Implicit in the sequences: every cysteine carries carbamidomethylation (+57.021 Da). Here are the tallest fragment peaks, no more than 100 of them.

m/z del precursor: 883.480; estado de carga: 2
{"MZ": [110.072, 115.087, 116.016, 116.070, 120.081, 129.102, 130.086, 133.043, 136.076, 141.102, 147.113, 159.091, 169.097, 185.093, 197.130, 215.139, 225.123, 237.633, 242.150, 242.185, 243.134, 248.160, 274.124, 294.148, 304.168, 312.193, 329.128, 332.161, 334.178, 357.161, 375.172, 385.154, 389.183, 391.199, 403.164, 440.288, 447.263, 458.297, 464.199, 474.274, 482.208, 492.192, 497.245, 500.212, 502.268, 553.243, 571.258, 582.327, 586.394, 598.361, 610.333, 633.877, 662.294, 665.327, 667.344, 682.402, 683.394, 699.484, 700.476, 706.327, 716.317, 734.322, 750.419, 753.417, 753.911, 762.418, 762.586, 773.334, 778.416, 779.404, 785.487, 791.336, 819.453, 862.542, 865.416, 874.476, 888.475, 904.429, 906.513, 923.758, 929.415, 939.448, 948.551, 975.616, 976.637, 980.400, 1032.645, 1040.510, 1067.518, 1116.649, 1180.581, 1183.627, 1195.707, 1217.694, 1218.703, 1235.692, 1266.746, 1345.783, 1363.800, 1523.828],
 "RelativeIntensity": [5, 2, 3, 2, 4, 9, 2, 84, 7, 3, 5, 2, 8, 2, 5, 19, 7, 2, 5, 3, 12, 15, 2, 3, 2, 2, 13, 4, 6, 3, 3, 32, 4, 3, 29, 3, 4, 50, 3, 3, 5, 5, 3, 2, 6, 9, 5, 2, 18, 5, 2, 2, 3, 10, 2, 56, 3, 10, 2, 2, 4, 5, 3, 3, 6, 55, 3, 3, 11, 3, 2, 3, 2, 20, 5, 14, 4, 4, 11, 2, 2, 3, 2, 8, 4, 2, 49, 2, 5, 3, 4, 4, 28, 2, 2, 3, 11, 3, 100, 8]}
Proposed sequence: ELCPAYGLYLKPITK - 0.99
Mods: only the fixed ones
Formula: C83H132N18O22S
Explained intensity: 85%
Bond coverage: 12 of 14
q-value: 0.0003
Organism: Homo sapiens
Termini: one end was not made by the enzyme
Residues whose order the peaks leave open: E1-L2, P12-I13
Fragment annotation:
ion	m/z
y1-H2O	129.10
y1-NH3	130.09
imm C(cam)	133.04
imm Y	136.08
internal PA-CO	141.10
y1	147.11
internal PA	169.10
a2	215.14
b2-H2O	225.12
internal LK	242.19
b2	243.13
y2	248.16
internal LC	274.12
internal PIT	312.19
internal CPA	329.13
internal PAY	332.16
internal YGL	334.18
a3	375.17
b3-H2O	385.15
internal PAYG	389.18
b3	403.16
y4-H2O	440.29
internal GLYL	447.26
y4	458.30
b4-H2O	482.21
internal CPAY	492.19
b4	500.21
internal PAYGL	502.27
b5-H2O	553.24
b5	571.26
y5	586.39
y10 2+	598.36
y11 2+	633.88
internal PAYGLY	665.33
y12 2+	682.40
y6	699.48
a6	706.33
b6-H2O	716.32
b6	734.32
y13-H2O 2+	753.42
y13-NH3 2+	753.91
y13 2+	762.42
b7-H2O	773.33
b7	791.34
y7	862.54
p-H2O 2+	874.48
b8	904.43
y8	975.62
y9	1032.65
b10	1180.58
y10	1195.71
y11	1266.75
y12-H2O	1345.78
y12	1363.80
y13	1523.83

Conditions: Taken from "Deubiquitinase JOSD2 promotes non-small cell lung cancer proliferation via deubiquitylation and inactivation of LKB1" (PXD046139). The sample analysed here came from Homo sapiens. Sample details: material: cell lysate affinity pull-down. Proteins were digested with trypsin. Peptides were fragmented with HCD and the spectra were recorded on Q Exactive Plus.